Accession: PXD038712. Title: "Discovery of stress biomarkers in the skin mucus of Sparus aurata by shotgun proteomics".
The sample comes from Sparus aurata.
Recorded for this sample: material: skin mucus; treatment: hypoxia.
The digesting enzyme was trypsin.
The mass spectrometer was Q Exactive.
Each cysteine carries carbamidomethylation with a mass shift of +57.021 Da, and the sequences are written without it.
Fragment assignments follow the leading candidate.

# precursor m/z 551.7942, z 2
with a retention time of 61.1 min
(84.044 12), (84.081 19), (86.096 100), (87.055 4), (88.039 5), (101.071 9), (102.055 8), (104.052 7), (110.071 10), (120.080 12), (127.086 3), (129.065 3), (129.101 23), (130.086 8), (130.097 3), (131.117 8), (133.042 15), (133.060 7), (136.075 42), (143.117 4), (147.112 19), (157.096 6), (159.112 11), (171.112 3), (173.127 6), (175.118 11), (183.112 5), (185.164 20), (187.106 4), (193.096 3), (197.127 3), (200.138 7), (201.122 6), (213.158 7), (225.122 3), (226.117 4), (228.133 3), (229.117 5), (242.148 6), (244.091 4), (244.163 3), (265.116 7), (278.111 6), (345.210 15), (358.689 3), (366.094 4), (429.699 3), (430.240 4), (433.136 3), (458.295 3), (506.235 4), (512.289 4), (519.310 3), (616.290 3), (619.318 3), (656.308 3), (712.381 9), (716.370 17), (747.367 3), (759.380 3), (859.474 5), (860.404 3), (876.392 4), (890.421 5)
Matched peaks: 147.112 = y1 +K, 345.210 = y3 +PT, 458.295 = y4 +I, 759.380 = y7 +DAD, 890.421 = y8 +M, 213.158 = b2 +IV, 129.101 = y1-H2O, 130.086 = y1-NH3, 185.164 = a2, 433.136 = int. MDAD, 84.081 = K-NH3 immonium, 86.096 = L/I immonium, 88.039 = D immonium, 104.052 = M immonium
Sequences that fit:
#1 IVMDADIPTK	99%
PTMs: none | Chemical formula: C48H83N11O16S | Calculated mass: 1101.5740 Da | Backbone bonds with an ion: 5 of 9 | Source protein: Vitellogenin domain-containing protein (apobb.1, A0A671W882) | Protein positions: 2247-2256 | Species: Sparus aurata | Neutral mass: 1101.574 Da | Stretches of unproven order: I1-V2, D4-D6, P8-T9